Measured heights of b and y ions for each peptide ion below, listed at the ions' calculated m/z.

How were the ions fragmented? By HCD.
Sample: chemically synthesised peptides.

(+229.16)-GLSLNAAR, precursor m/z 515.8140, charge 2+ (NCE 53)
```text
1. (714.435,0.230) [b5]
2. (631.352,0.040) [y6]
3. (600.392,0.260) [b4]
4. (544.320,0.030) [y5]
5. (487.308,1.000) [b3]
6. (431.236,0.050) [y4]
7. (400.276,0.430) [b2]
8. (317.193,0.080) [y3]
9. (287.192,0.390) [b1]
10. (246.156,0.090) [y2]
11. (175.119,0.750) [y1]
```

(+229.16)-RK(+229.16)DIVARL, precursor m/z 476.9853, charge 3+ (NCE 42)
```text
1. (686.420,0.130) [y6]
2. (571.377,1.000) [b6(2+)]
3. (535.858,0.250) [b5(2+)]
4. (522.342,0.140) [y7(2+)]
5. (486.324,0.200) [b4(2+)]
6. (458.309,0.770) [y4]
7. (429.782,0.970) [b3(2+)]
8. (386.271,0.170) [b1]
9. (372.268,0.080) [b2(2+)]
10. (359.240,0.050) [y3]
11. (288.203,0.070) [y2]
12. (132.102,0.160) [y1]
```

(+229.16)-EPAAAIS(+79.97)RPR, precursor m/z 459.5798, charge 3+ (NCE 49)
```text
1. (669.377,0.040) [b5]
2. (598.340,0.190) [b4]
3. (527.303,0.440) [b3]
4. (456.266,0.280) [b2]
5. (428.273,0.020) [y3]
6. (359.213,1.000) [b1]
7. (272.172,0.210) [y2]
8. (175.119,0.470) [y1]
```

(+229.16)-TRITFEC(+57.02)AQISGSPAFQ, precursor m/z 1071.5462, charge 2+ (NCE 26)
```text
1. (1680.858,0.140) [b13]
2. (1593.826,0.040) [b12]
3. (1536.804,0.060) [b11]
4. (1449.772,0.130) [b10]
5. (1336.688,0.090) [b9]
6. (1208.630,0.050) [b8]
7. (1165.531,0.020) [y11]
8. (1137.592,0.030) [b7]
9. (998.512,0.490) [b16(2+)]
10. (977.562,0.100) [b6]
11. (934.463,0.040) [y9]
12. (924.977,0.470) [b15(2+)]
13. (889.459,0.030) [b14(2+)]
14. (848.519,0.030) [b5]
15. (840.932,0.400) [b13(2+)]
16. (806.404,0.060) [y8]
17. (797.416,0.070) [b12(2+)]
18. (768.906,0.080) [b11(2+)]
19. (725.390,0.140) [b10(2+)]
20. (701.451,0.040) [b4]
21. (693.320,0.160) [y7]
22. (668.848,0.120) [b9(2+)]
23. (606.288,0.040) [y6]
24. (600.403,0.030) [b3]
25. (549.267,0.110) [y5]
26. (487.319,0.020) [b2]
27. (462.235,1.000) [y4]
28. (365.182,0.030) [y3]
29. (331.218,0.020) [b1]
30. (294.145,0.360) [y2]
31. (147.076,0.110) [y1]
```

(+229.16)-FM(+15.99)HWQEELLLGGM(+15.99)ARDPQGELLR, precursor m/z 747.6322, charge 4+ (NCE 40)
```text
1. (1233.556,0.020) [b7]
2. (1104.513,0.010) [b6]
3. (1007.025,0.030) [y18(2+)]
4. (942.504,0.010) [y17(2+)]
5. (927.489,0.060) [y8]
6. (877.983,0.030) [y16(2+)]
7. (847.412,0.070) [b4]
8. (821.441,0.050) [y15(2+)]
9. (812.462,1.000) [y7]
10. (764.899,0.070) [y14(2+)]
11. (730.366,0.010) [b9(2+)]
12. (708.357,0.080) [y13(2+)]
13. (679.846,0.010) [y12(2+)]
14. (673.824,0.060) [b8(2+)]
15. (661.333,0.440) [b3]
16. (617.282,0.320) [b7(2+)]
17. (587.351,0.050) [y5]
18. (577.817,0.070) [y10(2+)]
19. (552.760,0.200) [b6(2+)]
20. (542.299,0.040) [y9(2+)]
21. (530.330,0.010) [y4]
22. (524.274,0.230) [b2]
23. (488.239,0.210) [b5(2+)]
24. (424.210,0.120) [b4(2+)]
25. (406.735,0.020) [y7(2+)]
26. (401.287,0.100) [y3]
27. (377.239,0.140) [b1]
28. (331.170,0.120) [b3(2+)]
29. (288.203,0.020) [y2]
30. (175.119,0.270) [y1]
```

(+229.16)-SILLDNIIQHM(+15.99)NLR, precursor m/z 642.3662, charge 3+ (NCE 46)
```text
1. (998.608,0.030) [b7]
2. (885.524,0.340) [b6]
3. (814.399,0.020) [y6]
4. (771.481,0.780) [b5]
5. (686.340,0.030) [y5]
6. (656.454,0.250) [b4]
7. (549.281,0.030) [y4]
8. (543.370,1.000) [b3]
9. (430.286,0.860) [b2]
10. (402.246,0.100) [y3]
11. (343.674,0.010) [y5(2+)]
12. (317.202,0.470) [b1]
13. (288.203,0.070) [y2]
14. (175.119,0.250) [y1]
```

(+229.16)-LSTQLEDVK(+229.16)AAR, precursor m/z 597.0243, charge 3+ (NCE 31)
```text
1. (444.777,0.167) [y6(2+)]
2. (387.263,1.000) [y5(2+)]
3. (343.254,0.083) [b1]
4. (175.119,0.250) [y1]
```

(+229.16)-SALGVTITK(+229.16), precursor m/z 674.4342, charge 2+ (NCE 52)
```text
1. (758.461,0.050) [b6]
2. (691.455,0.040) [y4]
3. (657.413,0.150) [b5]
4. (590.407,0.040) [y3]
5. (558.345,0.620) [b4]
6. (501.323,0.350) [b3]
7. (477.323,0.170) [y2]
8. (388.239,0.880) [b2]
9. (376.276,0.230) [y1]
10. (317.202,1.000) [b1]
```

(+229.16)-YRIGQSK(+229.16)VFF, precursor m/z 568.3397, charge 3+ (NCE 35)
```text
1. (1154.677,0.095) [y8]
2. (1041.593,0.143) [y7]
3. (934.531,0.143) [b6]
4. (856.513,0.333) [y5]
5. (847.499,0.048) [b5]
6. (769.481,0.333) [y4]
7. (719.440,0.190) [b4]
8. (695.932,0.333) [b8(2+)]
9. (655.893,0.143) [y9(2+)]
10. (646.398,0.524) [b7(2+)]
11. (549.335,0.190) [b2]
12. (467.769,0.190) [b6(2+)]
13. (424.253,0.238) [b5(2+)]
14. (393.234,0.190) [b1]
15. (360.224,0.286) [b4(2+)]
16. (313.155,1.000) [y2]
17. (275.171,0.524) [b2(2+)]
18. (166.086,0.524) [y1]
```

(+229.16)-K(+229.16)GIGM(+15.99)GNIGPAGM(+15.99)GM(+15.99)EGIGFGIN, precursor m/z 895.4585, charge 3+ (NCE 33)
```text
1. (1302.760,0.100) [b9]
2. (1245.739,0.150) [b8]
3. (1220.115,0.060) [b21(2+)]
4. (1132.655,0.080) [b7]
5. (1118.070,0.080) [b19(2+)]
6. (1089.560,0.070) [b18(2+)]
7. (1033.018,0.190) [b17(2+)]
8. (1004.507,0.120) [b16(2+)]
9. (939.986,0.170) [b15(2+)]
10. (866.468,0.370) [b14(2+)]
11. (837.957,0.620) [b13(2+)]
12. (764.440,0.590) [b12(2+)]
13. (757.534,0.110) [b3]
14. (735.929,0.950) [b11(2+)]
15. (700.410,0.100) [b10(2+)]
16. (651.884,1.000) [b9(2+)]
17. (623.373,0.760) [b8(2+)]
18. (587.428,0.140) [b1]
19. (566.831,0.450) [b7(2+)]
20. (509.810,0.030) [b6(2+)]
21. (507.256,0.120) [y5]
22. (481.299,0.050) [b5(2+)]
23. (450.235,0.090) [y4]
24. (379.270,0.040) [b3(2+)]
25. (303.166,0.080) [y3]
26. (246.145,0.180) [y2]
27. (133.061,0.400) [y1]
```

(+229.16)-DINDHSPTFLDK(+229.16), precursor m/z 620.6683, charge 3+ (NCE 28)
```text
1. (1036.588,0.080) [y7]
2. (949.556,0.621) [y6]
3. (911.442,0.356) [b6]
4. (852.503,0.138) [y5]
5. (824.410,0.172) [b5]
6. (751.455,0.299) [y4]
7. (742.865,0.034) [b11(2+)]
8. (687.351,0.437) [b4]
9. (685.351,0.057) [b10(2+)]
10. (628.809,0.080) [b9(2+)]
11. (604.387,0.379) [y3]
12. (587.327,0.046) [y8(2+)]
13. (572.324,0.034) [b3]
14. (555.275,0.138) [b8(2+)]
15. (518.797,0.080) [y7(2+)]
16. (504.751,0.046) [b7(2+)]
17. (491.303,0.391) [y2]
18. (475.281,0.494) [y6(2+)]
19. (458.281,0.023) [b2]
20. (456.225,1.000) [b6(2+)]
21. (426.755,0.023) [y5(2+)]
22. (412.709,0.448) [b5(2+)]
23. (376.276,0.310) [y1]
24. (376.231,0.011) [y4(2+)]
25. (345.197,0.023) [b1]
```